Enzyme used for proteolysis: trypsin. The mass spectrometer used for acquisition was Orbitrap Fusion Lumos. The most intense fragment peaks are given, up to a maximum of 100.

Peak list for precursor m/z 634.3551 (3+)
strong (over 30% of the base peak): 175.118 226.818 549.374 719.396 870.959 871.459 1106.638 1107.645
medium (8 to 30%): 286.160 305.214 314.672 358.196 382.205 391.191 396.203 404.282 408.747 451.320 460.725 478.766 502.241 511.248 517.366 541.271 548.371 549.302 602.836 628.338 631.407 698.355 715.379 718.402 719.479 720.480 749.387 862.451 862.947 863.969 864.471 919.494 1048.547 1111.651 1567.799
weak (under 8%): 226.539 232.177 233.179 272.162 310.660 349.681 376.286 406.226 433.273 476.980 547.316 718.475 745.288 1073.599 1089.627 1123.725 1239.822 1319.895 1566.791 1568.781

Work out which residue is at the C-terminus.
Arginine, symbol R.

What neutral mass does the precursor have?
Mass (neutral) 1900.043 Da, computed as (m/z − 1.00728) × 3.

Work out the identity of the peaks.
175.12 is y1, 391.19 is y3, 715.38 is y6, 358.20 is y6^2+, 478.77 is y9^2+, 749.39 is y14^2+, 404.28 is b1, 517.37 is b2, 631.41 is b3, 1073.60 is b8, 863.97 is b14^2+, 698.36 is y6-NH3, 349.68 is y6-NH3^2+, 406.23 is y7-NH3^2+, 376.29 is a1, 541.27 is internal PARTD, 305.21 is whole tag, 864.47 is b14^2+ 13C

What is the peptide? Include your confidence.
(tmtpro)-VINQGEGAIPARTDR - 99%

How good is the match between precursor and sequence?
m/z (calc) = 634.3556; error = -0.9 ppm.

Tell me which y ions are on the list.
y1, y3, y6, y9 and y14.

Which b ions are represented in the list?
b1, b2, b3, b8 and b14.